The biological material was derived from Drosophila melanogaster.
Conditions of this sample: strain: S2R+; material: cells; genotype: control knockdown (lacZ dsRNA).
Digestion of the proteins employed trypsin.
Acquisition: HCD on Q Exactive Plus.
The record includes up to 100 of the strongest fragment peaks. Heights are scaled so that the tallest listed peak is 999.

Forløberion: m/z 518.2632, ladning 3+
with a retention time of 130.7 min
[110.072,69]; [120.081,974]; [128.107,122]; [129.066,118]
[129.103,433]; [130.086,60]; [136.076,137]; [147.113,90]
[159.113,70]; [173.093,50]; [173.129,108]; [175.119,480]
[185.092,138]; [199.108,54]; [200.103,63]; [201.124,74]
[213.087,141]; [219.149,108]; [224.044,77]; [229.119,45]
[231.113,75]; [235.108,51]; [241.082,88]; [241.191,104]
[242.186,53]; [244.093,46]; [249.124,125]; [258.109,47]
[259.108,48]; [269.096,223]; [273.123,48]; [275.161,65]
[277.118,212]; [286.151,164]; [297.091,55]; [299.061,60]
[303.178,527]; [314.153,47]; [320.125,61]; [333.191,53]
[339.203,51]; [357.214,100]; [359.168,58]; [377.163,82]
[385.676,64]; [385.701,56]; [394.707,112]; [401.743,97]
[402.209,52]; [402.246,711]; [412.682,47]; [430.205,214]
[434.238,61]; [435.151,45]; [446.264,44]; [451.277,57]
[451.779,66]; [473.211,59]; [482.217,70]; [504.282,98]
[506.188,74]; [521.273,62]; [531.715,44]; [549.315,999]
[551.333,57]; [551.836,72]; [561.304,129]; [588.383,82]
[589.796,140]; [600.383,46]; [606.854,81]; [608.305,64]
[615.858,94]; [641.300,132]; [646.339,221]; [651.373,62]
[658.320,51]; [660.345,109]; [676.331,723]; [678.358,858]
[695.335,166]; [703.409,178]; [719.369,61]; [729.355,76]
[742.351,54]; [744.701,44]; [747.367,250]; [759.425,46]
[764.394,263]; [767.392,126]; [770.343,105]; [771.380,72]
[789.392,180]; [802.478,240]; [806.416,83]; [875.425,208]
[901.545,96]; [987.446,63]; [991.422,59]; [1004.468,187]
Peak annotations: 175.119 = y1 +R | 303.178 = y2 +Q | 402.246 = y3 +V | 549.315 = y4 +F | 275.161 = y4++ | 678.358 = y5 +E | 806.416 = y6 +Q | 242.186 = b2 +KL | 357.214 = b3 +D | 504.282 = b4 +F | 561.304 = b5 +G | 676.331 = b6 +D | 747.367 = b7 +A | 875.425 = b8 +Q | 1004.468 = b9 +E | 286.151 = y2-NH3 | 660.345 = y5-H2O | 789.392 = y6-NH3 | 394.707 = y6-H2O++ | 339.203 = b3-H2O | 658.320 = b6-H2O | 729.355 = b7-H2O | 987.446 = b9-NH3 | 719.369 = a7 | 200.103 = internal-AQ | 201.124 = internal-LD-CO | 229.119 = internal-LD | 244.093 = internal-GDA | 249.124 = internal-EF-CO | 258.109 = internal-QE | 259.108 = internal-EF-H2O | 277.118 = internal-EF | 320.125 = internal-DFG | 435.151 = internal-DFGD | 120.081 = imm F
Proposed sequence: KLDFGDAQEFVQR
ID confidence: very high, 99%
Could also be: n/a
Modifications: none; Formula: C69H105N19O22; Calculated monoisotopic mass: 1551.7682 Da; Matched intensity: 56%; Bond coverage: 11 of 12; Protein: Reticulon-like protein (Rtnl1, E1JHT6); Residues: 60-72; Organism: Drosophila melanogaster